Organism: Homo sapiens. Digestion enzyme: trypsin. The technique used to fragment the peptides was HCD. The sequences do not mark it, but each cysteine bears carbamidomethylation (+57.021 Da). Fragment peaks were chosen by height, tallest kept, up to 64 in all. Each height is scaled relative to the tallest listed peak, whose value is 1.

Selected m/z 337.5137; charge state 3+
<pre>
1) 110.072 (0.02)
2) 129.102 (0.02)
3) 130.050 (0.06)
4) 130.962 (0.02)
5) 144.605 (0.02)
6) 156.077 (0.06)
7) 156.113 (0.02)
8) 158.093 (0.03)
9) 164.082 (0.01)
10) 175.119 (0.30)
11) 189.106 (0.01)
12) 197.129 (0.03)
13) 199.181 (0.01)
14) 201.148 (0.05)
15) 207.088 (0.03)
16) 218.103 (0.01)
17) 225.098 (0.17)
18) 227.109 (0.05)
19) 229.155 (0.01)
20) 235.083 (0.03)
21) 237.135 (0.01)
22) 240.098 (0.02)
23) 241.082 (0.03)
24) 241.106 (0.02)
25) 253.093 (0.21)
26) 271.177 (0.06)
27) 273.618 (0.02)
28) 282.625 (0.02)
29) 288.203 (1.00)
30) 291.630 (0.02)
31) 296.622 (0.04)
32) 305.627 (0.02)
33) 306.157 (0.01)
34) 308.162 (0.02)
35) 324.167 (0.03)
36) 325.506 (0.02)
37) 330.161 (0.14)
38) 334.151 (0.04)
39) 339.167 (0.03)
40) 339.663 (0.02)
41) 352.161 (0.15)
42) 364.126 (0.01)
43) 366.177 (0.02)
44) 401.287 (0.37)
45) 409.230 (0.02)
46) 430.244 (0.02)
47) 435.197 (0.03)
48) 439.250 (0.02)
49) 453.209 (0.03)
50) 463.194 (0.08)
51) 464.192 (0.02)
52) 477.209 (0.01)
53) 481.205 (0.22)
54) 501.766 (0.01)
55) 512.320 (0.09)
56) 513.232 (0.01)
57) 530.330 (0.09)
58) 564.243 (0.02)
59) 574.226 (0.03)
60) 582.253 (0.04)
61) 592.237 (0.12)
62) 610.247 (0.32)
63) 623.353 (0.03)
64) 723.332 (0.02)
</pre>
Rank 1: N(+0.98)HVEELLR (confident)
PTMs: deamidation on N1
Elemental formula: C43H71N13O15
Monoisotopic mass: 1009.5193 Da
Bonds covered: 6 of 7
Source protein: Mitogen-activated protein kinase kinase kinase 6 (MAP3K6, O95382)
Residues: 1034-1041
Protein's organism: Homo sapiens
Observed mass: 1009.519 Da
Order taken from the database: N1-H2
Marked peaks: 175.119: y1; 288.203: y2; 144.605: y2++; 401.287: y3; 201.148: y3++; 530.330: y4; 253.093: b2; 352.161: b3; 481.205: b4; 241.106: b4++; 610.247: b5; 305.627: b5++; 723.332: b6; 158.093: y1-NH3; 271.177: y2-NH3; 512.320: y4-H2O; 439.250: y7-H2O++; 235.083: b2-H2O; 334.151: b3-H2O; 463.194: b4-H2O; 592.237: b5-H2O; 296.622: b5-H2O++; 225.098: a2; 324.167: a3; 453.209: a4; 582.253: a5; 237.135: int HV; 366.177: int HVE; 110.072: imm(H)